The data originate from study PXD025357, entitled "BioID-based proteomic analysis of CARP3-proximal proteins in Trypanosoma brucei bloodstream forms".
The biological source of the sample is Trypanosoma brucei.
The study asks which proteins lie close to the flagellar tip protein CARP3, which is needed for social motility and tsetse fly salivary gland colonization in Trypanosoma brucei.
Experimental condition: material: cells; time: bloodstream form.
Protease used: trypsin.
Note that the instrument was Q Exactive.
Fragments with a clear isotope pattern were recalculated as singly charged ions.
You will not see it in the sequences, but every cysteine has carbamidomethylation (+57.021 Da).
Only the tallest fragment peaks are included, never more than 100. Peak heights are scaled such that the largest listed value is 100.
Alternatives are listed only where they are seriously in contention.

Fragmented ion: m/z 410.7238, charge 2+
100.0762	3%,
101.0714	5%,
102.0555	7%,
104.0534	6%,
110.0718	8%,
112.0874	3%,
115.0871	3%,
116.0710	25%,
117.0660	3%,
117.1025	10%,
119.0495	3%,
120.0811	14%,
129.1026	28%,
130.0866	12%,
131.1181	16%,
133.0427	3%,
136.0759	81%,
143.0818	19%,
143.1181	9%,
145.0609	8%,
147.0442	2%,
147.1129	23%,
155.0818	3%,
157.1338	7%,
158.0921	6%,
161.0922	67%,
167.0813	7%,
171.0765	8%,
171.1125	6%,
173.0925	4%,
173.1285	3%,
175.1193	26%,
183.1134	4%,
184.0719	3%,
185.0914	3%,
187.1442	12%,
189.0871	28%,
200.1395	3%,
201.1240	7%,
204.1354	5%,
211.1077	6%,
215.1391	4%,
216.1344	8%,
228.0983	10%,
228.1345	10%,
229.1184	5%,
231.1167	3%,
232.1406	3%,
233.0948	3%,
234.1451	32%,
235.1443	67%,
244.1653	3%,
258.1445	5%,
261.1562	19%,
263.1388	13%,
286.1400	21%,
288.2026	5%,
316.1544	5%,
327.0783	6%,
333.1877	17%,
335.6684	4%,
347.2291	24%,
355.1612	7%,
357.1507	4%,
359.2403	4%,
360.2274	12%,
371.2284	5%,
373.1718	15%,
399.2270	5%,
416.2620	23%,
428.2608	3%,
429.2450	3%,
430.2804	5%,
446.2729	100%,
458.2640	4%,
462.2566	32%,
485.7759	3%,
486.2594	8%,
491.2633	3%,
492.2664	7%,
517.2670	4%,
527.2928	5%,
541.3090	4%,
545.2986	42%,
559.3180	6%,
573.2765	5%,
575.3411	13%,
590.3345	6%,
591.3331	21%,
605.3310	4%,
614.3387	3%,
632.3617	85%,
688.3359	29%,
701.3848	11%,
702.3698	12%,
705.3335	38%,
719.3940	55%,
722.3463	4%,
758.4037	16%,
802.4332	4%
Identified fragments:
129.1026 y_1-18
130.0866 y_1-17
147.1129 y_1
161.0922 a_2
171.0765 b_2-18
189.0871 b_2
216.1344 y_2-18
228.0983 b_3-18
234.1451 y_2
258.1445 internal SGI
286.1400 internal GID
347.2291 y_3
373.1718 internal SGID
399.2270 internal GIDL
462.2566 y_4
575.3411 y_5
632.3617 y_6
701.3848 y_7-18
702.3698 y_7-17
719.3940 y_7
Hits:
- TSGIDLSK (prob. 99%)
Modifications: none
Theoretical neutral mass: 819.4338 Da
Precursor mass error: -0.9 ppm
Bonds covered: 7 of 7
Protein match: Heat shock 70 kDa protein, mitochondrial, putative (Tb06.4F7.750, Q585X3)
Species: Trypanosoma brucei
Measured neutral mass: 819.433 Da
Residues whose order the peaks leave open: none